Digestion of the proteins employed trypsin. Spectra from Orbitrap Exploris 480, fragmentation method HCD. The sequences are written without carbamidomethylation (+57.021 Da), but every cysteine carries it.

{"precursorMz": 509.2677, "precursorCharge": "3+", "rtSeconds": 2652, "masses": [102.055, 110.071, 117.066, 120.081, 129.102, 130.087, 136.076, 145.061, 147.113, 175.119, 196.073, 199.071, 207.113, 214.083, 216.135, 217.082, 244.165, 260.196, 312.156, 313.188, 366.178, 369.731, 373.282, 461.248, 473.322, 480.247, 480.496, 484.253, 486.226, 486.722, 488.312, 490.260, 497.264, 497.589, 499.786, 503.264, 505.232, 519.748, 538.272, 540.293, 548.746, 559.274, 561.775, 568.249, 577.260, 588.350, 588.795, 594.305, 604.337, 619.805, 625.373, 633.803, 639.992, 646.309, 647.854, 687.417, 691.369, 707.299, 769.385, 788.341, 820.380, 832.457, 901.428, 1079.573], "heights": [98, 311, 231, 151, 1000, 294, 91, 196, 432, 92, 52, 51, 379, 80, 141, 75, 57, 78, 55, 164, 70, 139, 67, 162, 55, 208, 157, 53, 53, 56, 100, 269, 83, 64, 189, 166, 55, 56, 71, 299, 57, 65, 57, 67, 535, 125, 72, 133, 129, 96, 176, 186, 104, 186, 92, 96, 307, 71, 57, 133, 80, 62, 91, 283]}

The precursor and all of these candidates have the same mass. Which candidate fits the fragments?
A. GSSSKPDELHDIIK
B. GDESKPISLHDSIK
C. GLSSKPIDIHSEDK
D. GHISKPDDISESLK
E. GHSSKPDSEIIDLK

GSSSKPDELHDIIK, candidate A.

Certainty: 0.99
Fragment matches: y1 +K at 147.113, y2 +I at 260.196, y3 +I at 373.282, y4 +D at 488.312, y5 +H at 625.373, y5^2 at 313.188, y6^2 +L at 369.731, y9 +PDE at 1079.573, y9^2 at 540.293, y10^2 +K at 604.337, y11^2 +S at 647.854, y12^2 +S at 691.369, y12^3 at 461.248, y13^3 +S at 490.260, b2 +GS at 145.061, b8 at 788.341, b9 +L at 901.428, b10^2 +H at 519.748, b11^2 +D at 577.260, b12^2 +I at 633.803, y1-H2O at 129.102, y1-NH3 at 130.087, b3-H2O at 214.083, b11-H2O^2 at 568.249, a2 at 117.066, precursor-H2O^3 at 503.264, internal SK at 216.135, internal LHD at 366.178, internal PDELHD at 707.299, imm. E at 102.055, imm. H at 110.071